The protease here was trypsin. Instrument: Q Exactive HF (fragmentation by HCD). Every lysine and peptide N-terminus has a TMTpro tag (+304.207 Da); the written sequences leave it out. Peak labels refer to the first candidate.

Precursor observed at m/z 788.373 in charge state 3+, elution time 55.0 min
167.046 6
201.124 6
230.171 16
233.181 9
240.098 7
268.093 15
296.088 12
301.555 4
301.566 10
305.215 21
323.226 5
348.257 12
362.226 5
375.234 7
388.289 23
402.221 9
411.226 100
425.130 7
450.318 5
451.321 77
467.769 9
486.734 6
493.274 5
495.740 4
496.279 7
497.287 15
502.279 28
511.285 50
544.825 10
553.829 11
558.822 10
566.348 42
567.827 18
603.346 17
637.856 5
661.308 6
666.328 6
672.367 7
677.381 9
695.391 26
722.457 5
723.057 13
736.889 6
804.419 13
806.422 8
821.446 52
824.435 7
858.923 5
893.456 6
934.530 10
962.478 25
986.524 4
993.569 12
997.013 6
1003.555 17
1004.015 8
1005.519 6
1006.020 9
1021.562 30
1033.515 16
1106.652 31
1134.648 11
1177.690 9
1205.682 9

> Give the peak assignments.
b5++ at 411.226, y1 at 451.321, b5 at 821.446, b7++ at 511.285, y2 at 566.348, a8 at 1106.652, b7 at 1021.562, b7-H2O++ at 502.279, y3 at 695.391, cleaved tag at 305.215, b8++ at 567.827, b9++ at 603.346, b7-H2O at 1003.555, b5-NH3 at 804.419, a7 at 993.569, b8 at 1134.648, b6 at 934.530, b8-H2O++ at 558.822, b6++ at 467.769, y3-H2O at 677.381, b5-H2O++ at 402.221, b9 at 1205.682, a9 at 1177.690, y4-H2O at 806.422, y4 at 824.435, internal LS at 201.124, y5-H3PO4 at 893.456, b10-H3PO4++ at 637.856

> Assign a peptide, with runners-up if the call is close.
* RASSDLSIAS[+79.9663]S[+79.9663]EEDK, 99%

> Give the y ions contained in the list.
y1, y2, y3 and y4.

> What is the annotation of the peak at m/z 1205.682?
You are looking at b9 at m/z 1205.682, which corresponds to the first 9 residues (RASSDLSIA), charge 1+.

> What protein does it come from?
STE20-like serine/threonine-protein kinase (Slk, O54988), residues 338 to 352.

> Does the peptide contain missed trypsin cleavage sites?
Total missed: 1 (after R1).